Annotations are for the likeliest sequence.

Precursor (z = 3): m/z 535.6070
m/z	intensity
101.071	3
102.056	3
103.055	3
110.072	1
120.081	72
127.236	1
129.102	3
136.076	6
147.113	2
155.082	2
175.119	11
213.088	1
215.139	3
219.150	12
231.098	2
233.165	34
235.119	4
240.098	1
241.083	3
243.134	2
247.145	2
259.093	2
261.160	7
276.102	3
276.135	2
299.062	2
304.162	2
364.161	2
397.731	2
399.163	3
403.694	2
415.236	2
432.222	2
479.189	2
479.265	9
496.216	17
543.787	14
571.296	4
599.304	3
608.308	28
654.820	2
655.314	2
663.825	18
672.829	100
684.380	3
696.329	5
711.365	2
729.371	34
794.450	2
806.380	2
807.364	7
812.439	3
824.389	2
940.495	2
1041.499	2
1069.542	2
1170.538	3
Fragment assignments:
  175.119 y1
  304.162 y2
  432.222 y3
  415.236 y6^2
  479.265 y7^2
  543.787 y8^2
  608.308 y9^2
  672.829 y10^2
  729.371 y11^2
  261.160 b2
  571.296 y4-NH3
  684.380 y5-NH3
  812.439 y6-NH3
  940.495 y7-NH3
  1069.542 y8-NH3
  599.304 y9-H2O^2
  663.825 y10-H2O^2
  233.165 a2
  215.139 int LE-CO
  231.098 int EE-CO
  241.083 int EE-H2O
  243.134 int LE
  259.093 int EE
  101.071 immonium Q
  102.056 immonium E
  120.081 immonium F
Sequences that fit:
- FLEEEQQLRQER, 0.99
Share of listed intensity explained: 79%
Bond coverage: 9 of 11
Source protein: Trichohyalin (TCHH, Q07283)
Species: Homo sapiens
Measured neutral mass: 1603.799 Da

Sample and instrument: The sample was sourced from Homo sapiens. The proteins had been digested by trypsin. Fragmentation type: HCD.